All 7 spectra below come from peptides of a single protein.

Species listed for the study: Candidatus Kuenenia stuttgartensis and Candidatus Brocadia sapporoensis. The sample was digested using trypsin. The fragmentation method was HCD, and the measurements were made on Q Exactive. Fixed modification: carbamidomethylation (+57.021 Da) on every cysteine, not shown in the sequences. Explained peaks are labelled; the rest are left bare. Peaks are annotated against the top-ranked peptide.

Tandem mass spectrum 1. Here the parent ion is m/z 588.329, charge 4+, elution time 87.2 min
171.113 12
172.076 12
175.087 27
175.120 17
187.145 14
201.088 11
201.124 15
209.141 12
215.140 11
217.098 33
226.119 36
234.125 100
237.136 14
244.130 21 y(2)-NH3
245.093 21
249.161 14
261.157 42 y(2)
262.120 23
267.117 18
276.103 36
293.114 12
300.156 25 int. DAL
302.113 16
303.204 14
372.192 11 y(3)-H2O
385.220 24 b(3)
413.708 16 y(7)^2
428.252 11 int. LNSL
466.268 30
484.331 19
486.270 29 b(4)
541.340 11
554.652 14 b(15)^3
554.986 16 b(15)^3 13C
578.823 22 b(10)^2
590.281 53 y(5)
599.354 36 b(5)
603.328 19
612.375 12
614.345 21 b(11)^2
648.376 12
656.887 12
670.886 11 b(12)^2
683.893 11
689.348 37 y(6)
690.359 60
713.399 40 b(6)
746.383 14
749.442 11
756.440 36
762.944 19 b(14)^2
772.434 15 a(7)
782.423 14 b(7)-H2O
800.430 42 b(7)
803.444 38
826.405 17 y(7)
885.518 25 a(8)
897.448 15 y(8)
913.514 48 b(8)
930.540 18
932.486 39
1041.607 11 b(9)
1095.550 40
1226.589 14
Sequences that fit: {"RLDTLNSLKDALLAHVAEENK": "probable, 90%"}
Apparently also in the isolation window: NFSGMMYEISHYGVK/3 at m/z 588.27, with 262.120 = b(2) | 303.204 = y(3) | 466.268 = y(4) | 603.328 = y(5) | 690.359 = y(6) | 803.444 = y(7) | 932.486 = y(8) | 1095.550 = y(9) | 1226.589 = y(10)

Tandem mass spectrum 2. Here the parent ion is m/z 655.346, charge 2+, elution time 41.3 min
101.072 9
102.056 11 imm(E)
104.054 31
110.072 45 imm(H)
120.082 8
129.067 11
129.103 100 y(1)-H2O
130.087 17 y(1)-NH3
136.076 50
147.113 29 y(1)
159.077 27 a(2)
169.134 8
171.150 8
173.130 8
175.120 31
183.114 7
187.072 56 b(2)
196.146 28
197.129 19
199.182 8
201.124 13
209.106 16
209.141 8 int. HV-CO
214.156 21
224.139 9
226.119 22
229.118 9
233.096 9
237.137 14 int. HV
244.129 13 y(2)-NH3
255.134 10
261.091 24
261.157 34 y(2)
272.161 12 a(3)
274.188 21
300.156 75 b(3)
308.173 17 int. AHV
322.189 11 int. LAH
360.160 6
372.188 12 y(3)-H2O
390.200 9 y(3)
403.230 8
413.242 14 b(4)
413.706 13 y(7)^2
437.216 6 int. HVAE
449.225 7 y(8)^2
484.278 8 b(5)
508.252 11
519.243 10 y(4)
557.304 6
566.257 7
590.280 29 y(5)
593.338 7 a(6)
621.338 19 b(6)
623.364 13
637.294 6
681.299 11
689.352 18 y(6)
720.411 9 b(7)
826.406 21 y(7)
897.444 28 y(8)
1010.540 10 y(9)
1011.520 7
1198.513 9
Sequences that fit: {"DALLAHVAEENK": "secure, 99%"}

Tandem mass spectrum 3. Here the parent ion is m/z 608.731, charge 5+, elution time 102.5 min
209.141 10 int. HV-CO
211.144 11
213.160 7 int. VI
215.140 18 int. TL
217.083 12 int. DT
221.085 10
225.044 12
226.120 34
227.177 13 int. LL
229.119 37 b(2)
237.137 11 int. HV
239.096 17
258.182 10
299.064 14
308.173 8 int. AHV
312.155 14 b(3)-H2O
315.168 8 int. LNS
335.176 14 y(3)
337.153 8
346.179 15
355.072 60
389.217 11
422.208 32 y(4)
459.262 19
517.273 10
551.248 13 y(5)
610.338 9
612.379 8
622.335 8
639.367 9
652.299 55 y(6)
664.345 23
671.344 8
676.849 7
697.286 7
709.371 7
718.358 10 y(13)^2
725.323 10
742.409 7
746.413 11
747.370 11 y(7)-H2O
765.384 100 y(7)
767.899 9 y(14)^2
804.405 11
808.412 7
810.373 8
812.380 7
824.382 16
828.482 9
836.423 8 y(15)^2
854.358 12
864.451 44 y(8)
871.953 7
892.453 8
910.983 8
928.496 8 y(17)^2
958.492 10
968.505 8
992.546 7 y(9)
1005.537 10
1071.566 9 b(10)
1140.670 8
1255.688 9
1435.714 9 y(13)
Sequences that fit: {"LDTLNSLKDALLAHVAEENKVITESMGK": "secure, 99%"}

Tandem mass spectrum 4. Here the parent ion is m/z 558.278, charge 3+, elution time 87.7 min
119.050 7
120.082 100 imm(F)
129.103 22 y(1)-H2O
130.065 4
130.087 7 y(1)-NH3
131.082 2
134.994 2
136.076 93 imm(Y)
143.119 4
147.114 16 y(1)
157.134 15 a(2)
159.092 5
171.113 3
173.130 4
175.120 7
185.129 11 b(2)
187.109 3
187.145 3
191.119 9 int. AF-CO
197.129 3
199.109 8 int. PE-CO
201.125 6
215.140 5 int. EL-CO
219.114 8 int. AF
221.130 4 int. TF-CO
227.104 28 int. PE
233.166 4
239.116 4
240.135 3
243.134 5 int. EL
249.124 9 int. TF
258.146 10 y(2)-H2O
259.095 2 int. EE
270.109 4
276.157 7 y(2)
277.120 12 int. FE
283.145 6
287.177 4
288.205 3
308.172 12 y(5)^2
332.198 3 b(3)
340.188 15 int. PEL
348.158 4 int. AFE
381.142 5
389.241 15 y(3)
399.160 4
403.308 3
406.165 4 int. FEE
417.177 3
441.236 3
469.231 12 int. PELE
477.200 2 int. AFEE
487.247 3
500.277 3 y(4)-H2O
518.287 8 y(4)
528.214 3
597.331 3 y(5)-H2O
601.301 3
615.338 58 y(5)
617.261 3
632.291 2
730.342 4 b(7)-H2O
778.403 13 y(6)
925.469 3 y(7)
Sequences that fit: {"IAFEEGTFYPELEK": "secure, 99%"}

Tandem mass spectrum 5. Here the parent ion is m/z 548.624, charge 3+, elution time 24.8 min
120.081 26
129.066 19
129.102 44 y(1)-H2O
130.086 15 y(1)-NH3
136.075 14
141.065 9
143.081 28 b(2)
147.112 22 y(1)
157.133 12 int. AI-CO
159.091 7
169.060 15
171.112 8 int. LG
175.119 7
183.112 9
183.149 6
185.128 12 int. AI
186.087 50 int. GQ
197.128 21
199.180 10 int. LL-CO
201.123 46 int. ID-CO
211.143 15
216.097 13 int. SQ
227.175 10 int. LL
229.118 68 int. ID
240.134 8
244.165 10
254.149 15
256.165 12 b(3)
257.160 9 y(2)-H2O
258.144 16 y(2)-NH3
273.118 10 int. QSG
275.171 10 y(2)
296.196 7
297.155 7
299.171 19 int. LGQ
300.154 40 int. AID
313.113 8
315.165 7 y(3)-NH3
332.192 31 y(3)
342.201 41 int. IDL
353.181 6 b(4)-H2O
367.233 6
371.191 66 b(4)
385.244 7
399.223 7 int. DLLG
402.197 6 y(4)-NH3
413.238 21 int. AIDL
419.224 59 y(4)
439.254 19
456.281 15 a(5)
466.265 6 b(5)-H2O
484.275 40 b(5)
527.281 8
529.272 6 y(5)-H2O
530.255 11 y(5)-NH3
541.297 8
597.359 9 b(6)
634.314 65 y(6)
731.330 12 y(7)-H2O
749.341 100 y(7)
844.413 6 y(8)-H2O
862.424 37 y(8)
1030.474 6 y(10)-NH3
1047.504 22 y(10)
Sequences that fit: {"AAIDLLGQIDSQSGQK": "secure, 99%"}

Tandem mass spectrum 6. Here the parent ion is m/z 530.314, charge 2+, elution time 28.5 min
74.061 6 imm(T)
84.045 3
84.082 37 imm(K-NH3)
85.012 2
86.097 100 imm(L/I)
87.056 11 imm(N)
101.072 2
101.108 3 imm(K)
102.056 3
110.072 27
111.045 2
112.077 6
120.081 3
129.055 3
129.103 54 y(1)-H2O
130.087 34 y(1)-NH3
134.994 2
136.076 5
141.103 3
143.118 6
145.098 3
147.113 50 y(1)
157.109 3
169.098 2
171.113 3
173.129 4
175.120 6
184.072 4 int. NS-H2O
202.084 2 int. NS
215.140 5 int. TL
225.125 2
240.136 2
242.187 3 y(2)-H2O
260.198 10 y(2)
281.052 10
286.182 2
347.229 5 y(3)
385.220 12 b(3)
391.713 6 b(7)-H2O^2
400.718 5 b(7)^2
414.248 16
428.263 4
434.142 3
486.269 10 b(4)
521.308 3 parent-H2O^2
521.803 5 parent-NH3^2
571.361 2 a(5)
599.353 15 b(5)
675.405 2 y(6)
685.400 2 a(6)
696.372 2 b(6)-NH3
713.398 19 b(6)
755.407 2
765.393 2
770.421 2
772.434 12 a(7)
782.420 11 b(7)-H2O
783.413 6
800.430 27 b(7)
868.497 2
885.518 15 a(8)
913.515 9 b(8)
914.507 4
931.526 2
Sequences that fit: {"RLDTLNSLK": "secure, 99%"}

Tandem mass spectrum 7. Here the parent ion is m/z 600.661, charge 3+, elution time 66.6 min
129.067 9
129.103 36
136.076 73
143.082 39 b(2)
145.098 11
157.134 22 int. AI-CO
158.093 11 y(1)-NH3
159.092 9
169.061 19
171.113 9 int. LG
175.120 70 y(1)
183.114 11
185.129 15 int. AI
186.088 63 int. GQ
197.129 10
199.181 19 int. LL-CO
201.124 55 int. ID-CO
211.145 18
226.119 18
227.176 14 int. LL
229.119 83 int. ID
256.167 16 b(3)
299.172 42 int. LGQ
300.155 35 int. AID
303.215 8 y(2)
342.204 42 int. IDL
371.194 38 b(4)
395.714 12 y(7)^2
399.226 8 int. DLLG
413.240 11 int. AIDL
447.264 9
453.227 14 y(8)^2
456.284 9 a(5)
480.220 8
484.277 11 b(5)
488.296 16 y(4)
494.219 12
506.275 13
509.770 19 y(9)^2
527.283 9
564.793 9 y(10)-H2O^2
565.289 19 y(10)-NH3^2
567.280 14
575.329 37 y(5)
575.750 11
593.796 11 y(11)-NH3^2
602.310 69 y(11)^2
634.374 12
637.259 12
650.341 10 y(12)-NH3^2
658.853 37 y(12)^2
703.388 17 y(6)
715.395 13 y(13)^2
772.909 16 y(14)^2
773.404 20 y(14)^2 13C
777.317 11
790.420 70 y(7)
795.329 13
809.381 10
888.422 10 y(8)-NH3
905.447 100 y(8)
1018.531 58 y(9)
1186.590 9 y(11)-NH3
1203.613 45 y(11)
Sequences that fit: {"AAIDLLGQIDSQSGQKR": "secure, 99%"}

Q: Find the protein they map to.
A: Hemerythrin-like domain-containing protein (KsCSTR_33310, Q1Q4G9, Kuenenia stuttgartiensis).

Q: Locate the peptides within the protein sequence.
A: AAIDLLGQIDSQSGQK (14-29), AAIDLLGQIDSQSGQKR (14-30), RLDTLNSLK (30-38), RLDTLNSLKDALLAHVAEENK (30-50), LDTLNSLKDALLAHVAEENKVITESMGK (31-58), DALLAHVAEENK (39-50), IAFEEGTFYPELEK (116-129).

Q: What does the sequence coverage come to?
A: 45% of the sequence (59 out of 132 residues).